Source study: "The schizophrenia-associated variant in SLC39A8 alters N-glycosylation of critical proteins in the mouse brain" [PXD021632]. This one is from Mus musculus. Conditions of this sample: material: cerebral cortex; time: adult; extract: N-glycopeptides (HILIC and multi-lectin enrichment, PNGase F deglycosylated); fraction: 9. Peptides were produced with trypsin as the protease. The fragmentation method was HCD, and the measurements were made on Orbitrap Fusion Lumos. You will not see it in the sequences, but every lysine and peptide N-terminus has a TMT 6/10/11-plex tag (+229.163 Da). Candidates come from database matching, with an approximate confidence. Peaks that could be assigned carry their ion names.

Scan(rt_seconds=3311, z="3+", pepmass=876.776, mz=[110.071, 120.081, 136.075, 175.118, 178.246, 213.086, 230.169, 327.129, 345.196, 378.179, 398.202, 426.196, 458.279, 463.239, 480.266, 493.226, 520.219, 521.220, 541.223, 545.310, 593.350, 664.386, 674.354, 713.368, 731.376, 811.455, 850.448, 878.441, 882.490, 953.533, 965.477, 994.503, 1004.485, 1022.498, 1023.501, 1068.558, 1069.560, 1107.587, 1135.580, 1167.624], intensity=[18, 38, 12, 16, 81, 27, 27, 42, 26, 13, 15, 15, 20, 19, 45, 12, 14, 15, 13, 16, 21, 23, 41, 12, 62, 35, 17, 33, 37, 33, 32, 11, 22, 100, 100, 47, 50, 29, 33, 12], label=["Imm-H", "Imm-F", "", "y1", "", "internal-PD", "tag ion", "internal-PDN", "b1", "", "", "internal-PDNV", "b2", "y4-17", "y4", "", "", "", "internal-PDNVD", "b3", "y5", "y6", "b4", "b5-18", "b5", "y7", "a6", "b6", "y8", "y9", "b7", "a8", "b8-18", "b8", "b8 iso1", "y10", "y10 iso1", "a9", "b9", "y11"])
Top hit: N(+0.98)ISEGFSGIPDNVDAAFALPAHR - 99%
PTMs: deamidation on N1
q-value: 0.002
Species: Mus musculus
Measured neutral mass: 2627.306 Da